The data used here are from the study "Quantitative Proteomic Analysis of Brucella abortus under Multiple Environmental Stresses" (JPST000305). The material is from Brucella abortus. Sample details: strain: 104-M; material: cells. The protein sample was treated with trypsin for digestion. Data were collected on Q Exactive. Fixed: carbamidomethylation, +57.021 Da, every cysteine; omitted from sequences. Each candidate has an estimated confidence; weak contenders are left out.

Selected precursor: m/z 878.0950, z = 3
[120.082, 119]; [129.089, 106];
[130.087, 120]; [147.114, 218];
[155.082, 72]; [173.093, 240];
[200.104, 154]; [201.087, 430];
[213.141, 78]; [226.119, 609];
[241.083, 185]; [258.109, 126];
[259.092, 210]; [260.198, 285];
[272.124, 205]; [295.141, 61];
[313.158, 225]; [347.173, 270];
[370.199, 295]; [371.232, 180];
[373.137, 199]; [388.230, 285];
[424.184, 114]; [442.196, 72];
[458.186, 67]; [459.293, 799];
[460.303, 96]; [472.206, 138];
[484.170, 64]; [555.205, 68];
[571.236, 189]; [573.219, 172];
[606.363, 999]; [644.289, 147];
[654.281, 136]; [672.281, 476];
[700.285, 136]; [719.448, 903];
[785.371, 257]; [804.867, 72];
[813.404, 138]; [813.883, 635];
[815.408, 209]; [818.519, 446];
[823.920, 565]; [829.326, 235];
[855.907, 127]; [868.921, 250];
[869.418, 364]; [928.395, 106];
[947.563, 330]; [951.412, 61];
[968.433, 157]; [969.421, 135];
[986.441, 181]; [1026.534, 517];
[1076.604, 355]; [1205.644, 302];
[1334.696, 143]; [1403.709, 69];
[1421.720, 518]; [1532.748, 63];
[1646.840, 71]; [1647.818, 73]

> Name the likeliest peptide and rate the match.
AEAGEDVLSNPQSEEEEVLFAQIK [99%]

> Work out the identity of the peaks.
imm. F 120.082 | y1-NH3 130.087 | y1 147.114 | a2 173.093 | int(AQ) 200.104 | b2 201.087 | int(PQ) 226.119 | int(EE-H2O) 241.083 | int(EAG) 258.109 | int(EE) 259.092 | y2 260.198 | b3 272.124 | int(FAQ) 347.173 | y3-NH3 371.232 | int(AGED) 373.137 | int(PQSE) 442.196 | b5 458.186 | y4 459.293 | b6-H2O 555.205 | int(PQSEE) 571.236 | b6 573.219 | y5 606.363 | a7 644.289 | b7-H2O 654.281 | b7 672.281 | int(PQSEEE) 700.285 | y6 719.448 | b8 785.371 | y14-NH3++ 815.408 | y7 818.519 | y14++ 823.920 | y8 947.563 | b10-H2O 968.433 | b10-NH3 969.421 | b10 986.441 | y9 1076.604 | y10 1205.644 | y11 1334.696 | y12-H2O 1403.709 | y12 1421.720 | y13-NH3 1532.748 | y14 1646.840

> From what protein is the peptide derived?
Adenosylhomocysteinase (ahcY, Q57AG3), residues 146 to 169.

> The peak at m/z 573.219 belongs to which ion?
m/z: 573.219 | Ion: b6 | Description: the first 6 residues (AEAGED), charge 1+

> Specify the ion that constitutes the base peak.
Ion y5 is the peak at m/z 606.363: the last 5 residues (FAQIK), charge 1+.